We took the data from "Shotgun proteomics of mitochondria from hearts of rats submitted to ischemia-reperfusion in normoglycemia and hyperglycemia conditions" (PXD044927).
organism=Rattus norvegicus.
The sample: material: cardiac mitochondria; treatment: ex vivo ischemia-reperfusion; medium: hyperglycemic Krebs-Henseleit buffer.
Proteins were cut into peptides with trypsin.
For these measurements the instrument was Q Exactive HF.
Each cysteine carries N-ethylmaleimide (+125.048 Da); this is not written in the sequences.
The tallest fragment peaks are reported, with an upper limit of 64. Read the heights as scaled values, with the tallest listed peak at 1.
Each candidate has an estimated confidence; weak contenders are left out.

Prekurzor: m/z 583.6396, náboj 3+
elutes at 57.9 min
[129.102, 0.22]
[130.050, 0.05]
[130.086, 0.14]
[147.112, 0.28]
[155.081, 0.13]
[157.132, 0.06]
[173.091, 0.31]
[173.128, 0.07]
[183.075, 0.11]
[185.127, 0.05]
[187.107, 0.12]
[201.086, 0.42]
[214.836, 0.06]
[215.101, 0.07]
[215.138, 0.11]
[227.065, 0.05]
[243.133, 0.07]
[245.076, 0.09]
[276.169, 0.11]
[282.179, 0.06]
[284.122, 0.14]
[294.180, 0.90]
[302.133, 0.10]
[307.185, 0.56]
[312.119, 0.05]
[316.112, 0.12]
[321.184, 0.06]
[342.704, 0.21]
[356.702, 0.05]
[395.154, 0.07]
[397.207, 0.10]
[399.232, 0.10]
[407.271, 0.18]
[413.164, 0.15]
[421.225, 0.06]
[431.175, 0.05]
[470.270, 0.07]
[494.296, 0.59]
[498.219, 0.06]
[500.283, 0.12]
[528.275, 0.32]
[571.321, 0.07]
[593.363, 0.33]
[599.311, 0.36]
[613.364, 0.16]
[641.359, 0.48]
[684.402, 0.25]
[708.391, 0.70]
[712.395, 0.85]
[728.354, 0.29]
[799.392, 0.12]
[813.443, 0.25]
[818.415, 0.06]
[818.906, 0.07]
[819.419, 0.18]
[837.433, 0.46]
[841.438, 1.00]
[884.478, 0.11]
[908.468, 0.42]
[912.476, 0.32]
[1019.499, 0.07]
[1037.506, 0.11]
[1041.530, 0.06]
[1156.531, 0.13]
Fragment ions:
129.102 → y1-H2O
130.086 → y1-NH3
147.112 → y1
157.132 → int. LA-CO
173.091 → int. AE-CO
183.075 → int. AE-H2O
185.127 → int. LA
187.107 → int. VS
201.086 → int. AE
215.101 → int. DV
215.138 → a2
227.065 → int. ED-H2O
243.133 → b2
245.076 → int. ED
276.169 → y2-H2O
284.122 → int. DVS-H2O
294.180 → y2
302.133 → int. DVS
316.112 → int. AED
321.184 → b5²⁺
356.702 → b6²⁺
399.232 → b3
421.225 → b7²⁺
431.175 → int. EDVS
470.270 → int. RELA
494.296 → y4
500.283 → a4
528.275 → b4
593.363 → y5
613.364 → a5
641.359 → b5
684.402 → a6
708.391 → y6
712.395 → b6
813.443 → a7
818.415 → y14²⁺
819.419 → y7-H2O
837.433 → y7
841.438 → b7
884.478 → a8
908.468 → y8
912.476 → b8
1019.499 → y9-H2O
1037.506 → y9
First choice: IERELAEAEDVSIFK [99%]
Modified residues: none; Molecular formula: C77H125N19O27; Intensity explained: 79%; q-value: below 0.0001